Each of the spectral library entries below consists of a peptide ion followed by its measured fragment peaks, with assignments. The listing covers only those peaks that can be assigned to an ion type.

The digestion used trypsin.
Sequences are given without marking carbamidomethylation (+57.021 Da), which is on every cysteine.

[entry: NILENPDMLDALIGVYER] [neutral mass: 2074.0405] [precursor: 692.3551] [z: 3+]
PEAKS
159.077 3 <int. DA-CO> | 171.113 3 <int. IG> | 175.119 21 <y1> | 185.129 4 <int. AL> | 187.072 3 <int. DA> | 200.140 37 <a2> | 201.123 8 <int. LD-CO> | 213.087 4 <int. PD> |
215.140 7 <int. LE-CO> | 228.135 20 <b2> | 229.117 4 <int. LD> | 243.136 4 <int. LE> | 293.115 3 <int. YE> | 300.155 4 <int. LDA> | 304.162 3 <y2> | 341.220 9 <b3> |
357.177 7 <int. LEN> | 467.226 11 <y3> | 470.261 8 <b4> | 566.291 13 <y4> | 572.239 13 <int. PDMLD> | 584.305 9 <b5> | 623.316 100 <y5> | 643.274 3 <int. PDMLDA> |
736.400 57 <y6> | 796.382 8 <b7> | 849.481 17 <y7> | 910.402 4 <b8-NH3> | 927.425 11 <b8> | 1035.552 16 <y9> | 1148.635 4 <y10> | 1155.536 7 <b10> |
1226.568 10 <b11>
Estimated confidence: very strong, 99%

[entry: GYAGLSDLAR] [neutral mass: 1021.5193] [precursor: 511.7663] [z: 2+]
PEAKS
86.097 100 <L/I immonium> | 136.076 30 <Y immonium> | 173.129 3 <int. LS-CO> | 175.119 13 <y1> | 193.097 48 <a2> | 201.123 8 <int. LS> | 221.092 22 <b2> | 229.117 10 <int. DL> |
246.156 2 <y2> | 292.129 4 <b3> | 349.151 3 <b4> | 359.239 7 <y3> | 474.264 4 <y4> | 561.298 19 <y5> | 674.385 6 <y6> | 731.404 21 <y7> |
802.441 23 <y8>
Estimated confidence: very strong, 99%

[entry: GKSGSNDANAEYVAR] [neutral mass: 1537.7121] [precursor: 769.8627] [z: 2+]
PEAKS
169.096 7 <b2-NH3> | 175.119 34 <y1> | 186.124 86 <b2> | 229.131 6 <y2-NH3> | 246.156 32 <y2> | 255.144 10 <b3-H2O> | 273.156 13 <b3> | 345.226 7 <y3> |
508.287 27 <y4> | 637.334 21 <y5> | 646.276 22 <b7> | 708.364 33 <y6> | 741.350 10 <y14++> | 760.860 47 <prec-H2O++> | 761.356 59 <prec-NH3++> | 822.411 42 <y7> |
893.446 81 <y8> | 1008.474 36 <y9> | 1031.433 8 <b11> | 1122.503 36 <y10> | 1209.551 22 <y11> | 1266.578 60 <y12> | 1335.592 21 <y13-H2O> | 1353.602 100 <y13>
Estimated confidence: very strong, 99%

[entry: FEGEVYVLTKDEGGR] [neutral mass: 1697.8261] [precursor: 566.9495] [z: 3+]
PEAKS
120.081 100 <F immonium> | 136.076 93 <Y immonium> | 175.119 17 <y1> | 249.123 49 <a2> | 277.118 18 <b2> | 286.140 17 <int. GEV> | 418.203 10 <y4> | 438.235 16 <y8++> |
533.229 10 <y5> | 569.300 16 <y10++> | 618.833 9 <y11++> | 661.327 12 <y6> | 711.871 62 <y13++> | 762.372 25 <y7> | 776.393 14 <y14++> | 875.459 28 <y8> |
956.523 16 <y9-H2O> | 974.532 15 <y9> | 1137.580 9 <y10>
Estimated confidence: very strong, 99%

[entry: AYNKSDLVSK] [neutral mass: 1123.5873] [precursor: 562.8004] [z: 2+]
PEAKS
84.081 28 <K-NH3 immonium> | 86.097 14 <L/I immonium> | 87.056 10 <N immonium> | 129.102 69 <y1-H2O> | 130.086 23 <y1-NH3> | 136.076 52 <Y immonium> | 147.113 50 <y1> | 207.113 100 <a2> |
216.134 22 <y2-H2O> | 234.145 91 <y2> | 235.107 32 <b2> | 243.145 15 <int. NK> | 278.114 4 <int. YN> | 316.149 11 <int. SDL> | 333.211 11 <y3> | 349.148 4 <b3> |
415.218 6 <int. SDLV> | 437.236 12 <y8-NH3++> | 445.749 40 <y8++> | 446.298 9 <y4> | 460.218 2 <b4-NH3> | 518.767 3 <y9-NH3++> | 527.283 28 <y9++> | 543.312 8 <y5-H2O> |
553.796 3 <prec-H2O++> | 554.291 18 <prec-NH3++> | 648.357 53 <y6> | 679.303 9 <b6> | 776.452 29 <y7> | 792.398 12 <b7> | 873.457 10 <b8-H2O> | 890.493 46 <y8> |
978.484 3 <b9>
Estimated confidence: very strong, 99%

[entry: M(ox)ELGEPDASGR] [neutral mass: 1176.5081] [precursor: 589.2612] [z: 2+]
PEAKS
86.097 61 <L/I immonium> | 102.055 13 <E immonium> | 104.053 14 <M immonium> | 112.087 5 <R-NH3 immonium> | 158.092 6 <y1-NH3> | 171.112 13 <int. LG> | 175.119 26 <y1> | 187.070 5 <int. GE> |
213.087 6 <b2-CH4SO> | 249.091 43 <a2> | 259.074 17 <b2-H2O> | 277.085 60 <b2> | 301.649 6 <y6++> | 326.171 16 <b3-CH4SO> | 383.193 6 <b4-CH4SO> | 390.212 21 <y4> |
505.231 5 <y5> | 557.259 16 <prec-CH4SO++> | 580.746 6 <prec-NH3++> | 602.289 100 <y6> | 731.335 16 <y7> | 788.353 95 <y8> | 901.435 57 <y9> | 1030.477 11 <y10>
Estimated confidence: very strong, 99%